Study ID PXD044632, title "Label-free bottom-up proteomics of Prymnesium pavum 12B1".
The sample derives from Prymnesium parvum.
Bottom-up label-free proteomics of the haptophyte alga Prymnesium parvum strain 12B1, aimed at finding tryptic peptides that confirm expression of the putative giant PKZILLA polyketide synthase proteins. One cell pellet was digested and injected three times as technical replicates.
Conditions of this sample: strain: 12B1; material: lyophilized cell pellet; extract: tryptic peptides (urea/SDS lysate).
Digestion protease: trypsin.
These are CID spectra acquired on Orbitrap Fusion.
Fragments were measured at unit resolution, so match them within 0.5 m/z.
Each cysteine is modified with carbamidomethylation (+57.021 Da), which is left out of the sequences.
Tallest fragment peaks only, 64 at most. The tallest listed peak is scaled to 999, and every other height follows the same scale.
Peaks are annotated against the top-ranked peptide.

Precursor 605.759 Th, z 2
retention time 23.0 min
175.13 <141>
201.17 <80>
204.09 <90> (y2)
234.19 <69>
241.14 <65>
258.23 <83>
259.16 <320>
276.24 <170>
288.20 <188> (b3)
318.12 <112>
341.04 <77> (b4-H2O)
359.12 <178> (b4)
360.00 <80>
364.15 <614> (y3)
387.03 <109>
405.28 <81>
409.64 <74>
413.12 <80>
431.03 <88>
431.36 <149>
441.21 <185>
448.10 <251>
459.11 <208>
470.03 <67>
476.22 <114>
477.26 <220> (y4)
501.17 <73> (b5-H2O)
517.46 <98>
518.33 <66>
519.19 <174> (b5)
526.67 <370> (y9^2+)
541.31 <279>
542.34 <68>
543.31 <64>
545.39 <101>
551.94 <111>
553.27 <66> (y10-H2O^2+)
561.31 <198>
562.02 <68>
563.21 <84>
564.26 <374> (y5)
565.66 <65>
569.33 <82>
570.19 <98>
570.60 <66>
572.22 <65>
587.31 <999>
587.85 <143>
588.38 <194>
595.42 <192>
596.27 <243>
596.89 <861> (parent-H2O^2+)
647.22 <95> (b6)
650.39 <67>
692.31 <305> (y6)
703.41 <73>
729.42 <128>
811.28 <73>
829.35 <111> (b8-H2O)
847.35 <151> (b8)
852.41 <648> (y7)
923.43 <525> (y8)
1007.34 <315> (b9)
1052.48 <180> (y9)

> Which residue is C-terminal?
Lysine [K].

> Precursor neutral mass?
It comes to 1209.503 Da, via (m/z − 1.00728) × 2.

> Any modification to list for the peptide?
No, none to report.

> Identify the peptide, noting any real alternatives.
SAEACQSLCGK
Assignment confidence: 0.99
Next best: nothing close

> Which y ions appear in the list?
y2, y3, y4, y5, y6, y7, y8 and y9.

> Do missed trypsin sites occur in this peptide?
None present.

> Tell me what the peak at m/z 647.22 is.
The m/z 647.22 peak is b6, meaning the first 6 residues (SAEACQ), charge 1+.

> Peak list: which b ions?
b3, b4, b5, b6, b8 and b9.